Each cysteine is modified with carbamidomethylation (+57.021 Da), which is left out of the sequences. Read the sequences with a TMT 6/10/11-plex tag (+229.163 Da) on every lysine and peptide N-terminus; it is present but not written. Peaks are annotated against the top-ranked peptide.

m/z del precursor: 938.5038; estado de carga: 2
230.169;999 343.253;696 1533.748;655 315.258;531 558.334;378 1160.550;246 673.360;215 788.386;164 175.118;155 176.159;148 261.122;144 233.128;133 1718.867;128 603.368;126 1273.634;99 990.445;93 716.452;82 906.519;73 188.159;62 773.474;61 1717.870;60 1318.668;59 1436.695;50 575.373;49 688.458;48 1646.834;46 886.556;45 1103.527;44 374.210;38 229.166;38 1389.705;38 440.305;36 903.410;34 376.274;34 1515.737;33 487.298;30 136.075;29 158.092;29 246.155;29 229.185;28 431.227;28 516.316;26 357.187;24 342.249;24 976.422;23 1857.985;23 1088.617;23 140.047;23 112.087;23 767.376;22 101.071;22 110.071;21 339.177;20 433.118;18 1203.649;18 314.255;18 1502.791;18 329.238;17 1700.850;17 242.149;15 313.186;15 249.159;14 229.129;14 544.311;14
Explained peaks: 175.118 = y(1)+, 246.155 = y(2)+, 374.210 = y(3)+, 487.298 = y(4)+, 558.334 = y(5)+, 673.360 = y(6)+, 788.386 = y(7)+, 903.410 = y(8)+, 990.445 = y(9)+, 1103.527 = y(10)+, 1160.550 = y(11)+, 1273.634 = y(12)+, 1436.695 = y(13)+, 1533.748 = y(14)+, 767.376 = y(14)++, 343.253 = b(1)+, 440.305 = b(2)+, 603.368 = b(3)+, 716.452 = b(4)+, 773.474 = b(5)+, 886.556 = b(6)+, 1088.617 = b(8)+, 1203.649 = b(9)+, 1318.668 = b(10)+, 1389.705 = b(11)+, 1502.791 = b(12)+, 158.092 = y(1)-NH3+, 229.129 = y(2)-NH3+, 357.187 = y(3)-NH3+, 1515.737 = y(14)-H2O+, 315.258 = a(1)+, 575.373 = a(3)+, 688.458 = a(4)+, 233.128 = internal PY-CO, 242.149 = internal LQ, 261.122 = internal PY, 313.186 = internal ALQ, 431.227 = internal PYIG, 433.118 = internal SDDD, 544.311 = internal PYIGL, 101.071 = imm. Q, 112.087 = imm. R-NH3, 136.075 = imm. Y, 230.169 = cleaved tag
Sequence: LPYIGLSDDDALQAR [near certain]
Modified residues: only the fixed ones | Calculated mass: 1874.9941 Da | Error: -0.6 ppm | Explained intensity: 87% | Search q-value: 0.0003 | Stretches of unproven order: none

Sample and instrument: The sample is from Nematostella vectensis. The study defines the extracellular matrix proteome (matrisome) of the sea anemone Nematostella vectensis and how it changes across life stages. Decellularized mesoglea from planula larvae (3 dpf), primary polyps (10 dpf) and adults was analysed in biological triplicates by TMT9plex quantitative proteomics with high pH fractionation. Sample conditions: material: decellularized mesoglea (extracellular matrix). The peptides result from digestion with trypsin. Instrument = Q Exactive.